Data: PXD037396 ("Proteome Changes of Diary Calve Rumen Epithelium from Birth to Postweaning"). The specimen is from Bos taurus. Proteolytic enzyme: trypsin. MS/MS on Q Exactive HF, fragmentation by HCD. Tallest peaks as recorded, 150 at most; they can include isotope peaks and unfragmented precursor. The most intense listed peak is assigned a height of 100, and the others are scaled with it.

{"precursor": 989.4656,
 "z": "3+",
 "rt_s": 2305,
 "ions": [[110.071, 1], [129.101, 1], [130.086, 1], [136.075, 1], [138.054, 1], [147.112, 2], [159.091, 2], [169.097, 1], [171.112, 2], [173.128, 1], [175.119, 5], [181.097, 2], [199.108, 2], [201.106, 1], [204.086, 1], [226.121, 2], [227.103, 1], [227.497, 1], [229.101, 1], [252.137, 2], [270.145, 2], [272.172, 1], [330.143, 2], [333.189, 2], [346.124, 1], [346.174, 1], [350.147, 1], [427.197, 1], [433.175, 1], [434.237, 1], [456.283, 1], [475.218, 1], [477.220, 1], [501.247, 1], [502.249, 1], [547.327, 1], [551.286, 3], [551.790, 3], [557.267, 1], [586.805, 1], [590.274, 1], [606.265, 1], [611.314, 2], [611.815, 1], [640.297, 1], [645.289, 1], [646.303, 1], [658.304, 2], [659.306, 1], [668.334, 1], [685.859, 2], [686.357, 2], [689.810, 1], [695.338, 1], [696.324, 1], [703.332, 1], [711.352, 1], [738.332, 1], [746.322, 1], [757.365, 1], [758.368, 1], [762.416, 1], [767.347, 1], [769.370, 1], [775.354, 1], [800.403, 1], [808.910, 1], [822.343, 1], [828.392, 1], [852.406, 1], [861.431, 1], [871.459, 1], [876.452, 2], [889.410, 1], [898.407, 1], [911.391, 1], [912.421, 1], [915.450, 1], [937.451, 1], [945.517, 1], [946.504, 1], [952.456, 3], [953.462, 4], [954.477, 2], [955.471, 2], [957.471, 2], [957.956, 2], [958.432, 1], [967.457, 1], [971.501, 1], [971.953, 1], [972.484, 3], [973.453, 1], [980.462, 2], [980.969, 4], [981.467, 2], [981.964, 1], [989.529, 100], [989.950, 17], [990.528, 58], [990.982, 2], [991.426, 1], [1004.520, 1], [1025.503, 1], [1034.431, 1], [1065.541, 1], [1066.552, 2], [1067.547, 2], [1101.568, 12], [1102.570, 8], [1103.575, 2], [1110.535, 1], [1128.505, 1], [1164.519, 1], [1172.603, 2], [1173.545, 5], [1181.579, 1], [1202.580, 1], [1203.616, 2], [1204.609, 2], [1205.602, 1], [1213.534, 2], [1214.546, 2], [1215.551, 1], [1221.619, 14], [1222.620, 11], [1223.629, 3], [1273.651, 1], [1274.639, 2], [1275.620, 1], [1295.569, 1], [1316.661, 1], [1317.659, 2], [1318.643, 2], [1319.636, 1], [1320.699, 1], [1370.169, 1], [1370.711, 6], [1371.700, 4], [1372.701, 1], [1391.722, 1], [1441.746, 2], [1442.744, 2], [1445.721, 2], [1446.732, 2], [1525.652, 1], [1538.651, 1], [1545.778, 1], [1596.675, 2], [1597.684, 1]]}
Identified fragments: [(129.101, "y1-H2O"), (130.086, "y1-NH3"), (147.112, "y1"), (159.091, "imm(W)"), (201.106, "a2"), (229.101, "b2"), (252.137, "int APT-H2O"), (270.145, "int APT"), (330.143, "b3"), (333.189, "y2"), (346.124, "int ESE"), (346.174, "int PTF"), (434.237, "y3"), (475.218, "int PTFE"), (477.220, "b4"), (547.327, "y4"), (551.286, "y9²⁺"), (551.790, "y9²⁺ isotope"), (586.805, "y10²⁺"), (606.265, "b5"), (668.334, "int PQNSQL"), (685.859, "y12²⁺"), (686.357, "y12²⁺ isotope"), (762.416, "y6"), (822.343, "b7"), (876.452, "y7"), (1004.520, "y8"), (1034.431, "b9-H2O"), (1101.568, "y9"), (1102.570, "y9 isotope"), (1103.575, "y9 2nd isotope"), (1172.603, "y10"), (1273.651, "y11"), (1295.569, "b11"), (1370.711, "y12"), (1441.746, "y13"), (1442.744, "y13 isotope"), (1525.652, "b13"), (1596.675, "b14"), (1597.684, "b14 isotope")]
Proposed sequence: MPTFESEETKDTEAPTAPQNSQLTWK (confident, 99%)
Chemical formula: C128H196N32O47S; Monoisotopic mass: 2965.3651 Da; Mass error: +3.3 ppm; Explained intensity: 19%; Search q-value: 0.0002; Taxon: Bos taurus; Neutral mass: 2965.375 Da; Order taken from the database: M1-P2, S6-E7, E8-D11, T12-E13, S21-Q22